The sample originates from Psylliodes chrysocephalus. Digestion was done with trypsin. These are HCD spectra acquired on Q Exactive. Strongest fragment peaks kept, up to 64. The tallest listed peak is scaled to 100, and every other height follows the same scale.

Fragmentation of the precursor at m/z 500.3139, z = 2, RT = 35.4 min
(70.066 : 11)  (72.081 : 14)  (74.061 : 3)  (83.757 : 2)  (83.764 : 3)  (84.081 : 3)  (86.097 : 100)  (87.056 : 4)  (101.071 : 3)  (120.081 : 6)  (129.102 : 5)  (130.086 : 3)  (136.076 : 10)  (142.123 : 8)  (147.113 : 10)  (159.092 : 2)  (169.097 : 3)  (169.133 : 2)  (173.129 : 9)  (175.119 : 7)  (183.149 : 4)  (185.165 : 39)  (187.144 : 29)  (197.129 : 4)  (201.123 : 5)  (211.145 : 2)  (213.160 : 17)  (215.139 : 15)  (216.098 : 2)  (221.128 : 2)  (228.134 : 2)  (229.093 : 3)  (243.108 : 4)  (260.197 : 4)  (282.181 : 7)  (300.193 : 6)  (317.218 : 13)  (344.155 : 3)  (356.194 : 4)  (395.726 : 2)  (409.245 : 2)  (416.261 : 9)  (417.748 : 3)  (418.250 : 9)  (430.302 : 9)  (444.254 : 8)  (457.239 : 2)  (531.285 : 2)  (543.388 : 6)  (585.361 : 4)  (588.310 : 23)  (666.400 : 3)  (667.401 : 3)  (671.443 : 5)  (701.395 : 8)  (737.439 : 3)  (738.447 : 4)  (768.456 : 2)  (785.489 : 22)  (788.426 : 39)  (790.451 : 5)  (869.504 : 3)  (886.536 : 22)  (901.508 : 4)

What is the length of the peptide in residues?
Peptide length = 9 residues.

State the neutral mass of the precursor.
998.613 Da. Working: subtract the proton mass 1.00728 from the m/z, then multiply by 2.

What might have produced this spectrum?
ITNQLLGLK
Conf.: 0.99

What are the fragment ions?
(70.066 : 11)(?)  (72.081 : 14)(?)  (74.061 : 3)(imm(T))  (83.757 : 2)(?)  (83.764 : 3)(?)  (84.081 : 3)(imm(K-NH3))  (86.097 : 100)(imm(L/I))  (87.056 : 4)(imm(N))  (101.071 : 3)(imm(Q))  (120.081 : 6)(?)  (129.102 : 5)(y1-H2O)  (130.086 : 3)(y1-NH3)  (136.076 : 10)(?)  (142.123 : 8)(?)  (147.113 : 10)(y1)  (159.092 : 2)(?)  (169.097 : 3)(?)  (169.133 : 2)(?)  (173.129 : 9)(?)  (175.119 : 7)(?)  (183.149 : 4)(?)  (185.165 : 39)(?)  (187.144 : 29)(a2)  (197.129 : 4)(b2-H2O)  (201.123 : 5)(?)  (211.145 : 2)(?)  (213.160 : 17)(?)  (215.139 : 15)(b2)  (216.098 : 2)(internal-TN)  (221.128 : 2)(?)  (228.134 : 2)(?)  (229.093 : 3)(?)  (243.108 : 4)(internal-NQ)  (260.197 : 4)(y2)  (282.181 : 7)(?)  (300.193 : 6)(y3-NH3)  (317.218 : 13)(y3)  (344.155 : 3)(internal-TNQ)  (356.194 : 4)(internal-NQL)  (395.726 : 2)(?)  (409.245 : 2)(?)  (416.261 : 9)(?)  (417.748 : 3)(?)  (418.250 : 9)(?)  (430.302 : 9)(y4)  (444.254 : 8)(?)  (457.239 : 2)(b4)  (531.285 : 2)(?)  (543.388 : 6)(y5)  (585.361 : 4)(?)  (588.310 : 23)(?)  (666.400 : 3)(?)  (667.401 : 3)(?)  (671.443 : 5)(y6)  (701.395 : 8)(?)  (737.439 : 3)(?)  (738.447 : 4)(?)  (768.456 : 2)(y7-NH3)  (785.489 : 22)(y7)  (788.426 : 39)(?)  (790.451 : 5)(?)  (869.504 : 3)(y8-NH3)  (886.536 : 22)(y8)  (901.508 : 4)(?)
Apparently also in the isolation window: VLSIGDGIAR, charge 2, m/z 500.79; its peaks: y1 175.119, b2 213.160, y4 416.261, y5 531.285, y6 588.310, y7 701.395, y8 788.426, y9 901.508